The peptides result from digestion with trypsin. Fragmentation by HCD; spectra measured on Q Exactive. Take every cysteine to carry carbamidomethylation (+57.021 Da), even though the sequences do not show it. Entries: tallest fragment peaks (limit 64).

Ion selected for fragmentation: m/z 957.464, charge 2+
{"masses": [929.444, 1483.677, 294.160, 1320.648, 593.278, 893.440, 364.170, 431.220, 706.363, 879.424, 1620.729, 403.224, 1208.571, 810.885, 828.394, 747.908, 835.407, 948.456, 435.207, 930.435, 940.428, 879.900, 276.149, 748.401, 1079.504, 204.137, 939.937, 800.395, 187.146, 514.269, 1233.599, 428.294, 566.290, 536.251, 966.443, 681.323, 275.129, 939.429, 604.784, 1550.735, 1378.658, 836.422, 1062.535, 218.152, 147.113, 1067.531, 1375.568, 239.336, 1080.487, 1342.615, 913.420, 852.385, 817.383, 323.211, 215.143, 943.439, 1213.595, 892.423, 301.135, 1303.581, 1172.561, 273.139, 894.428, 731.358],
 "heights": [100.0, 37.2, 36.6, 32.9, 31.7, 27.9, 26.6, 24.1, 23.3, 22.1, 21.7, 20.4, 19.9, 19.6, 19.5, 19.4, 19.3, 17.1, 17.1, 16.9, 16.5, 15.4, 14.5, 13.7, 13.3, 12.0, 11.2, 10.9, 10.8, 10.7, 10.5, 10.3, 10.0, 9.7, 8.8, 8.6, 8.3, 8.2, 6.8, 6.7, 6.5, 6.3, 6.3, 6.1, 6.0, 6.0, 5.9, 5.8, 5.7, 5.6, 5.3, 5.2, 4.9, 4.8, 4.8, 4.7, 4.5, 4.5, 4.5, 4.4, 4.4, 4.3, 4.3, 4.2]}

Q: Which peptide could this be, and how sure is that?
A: GVHHYSGNNIELGTACGK
Est. probability: 99%

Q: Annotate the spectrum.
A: b(3) = 294.160; y(13) = 1320.648; y(6) = 593.278; y(3) = 364.170; b(4) = 431.220; y(7) = 706.363; y(16)(2+) = 879.424; a(4) = 403.224; b(11) = 1208.571; y(15)(2+) = 810.885; y(8) = 835.407; parent-18(2+) = 948.456; y(4) = 435.207; b(3)-18 = 276.149; b(10) = 1079.504; y(2) = 204.137; y(12) = 1233.599; y(5) = 536.251; b(6) = 681.323; int HH = 275.129; b(11)(2+) = 604.784; b(15) = 1550.735; b(13) = 1378.658; y(10) = 1062.535; y(1) = 147.113; b(8) = 852.385; int HY = 301.135; int HY-28 = 273.139; b(14)-18(2+) = 731.358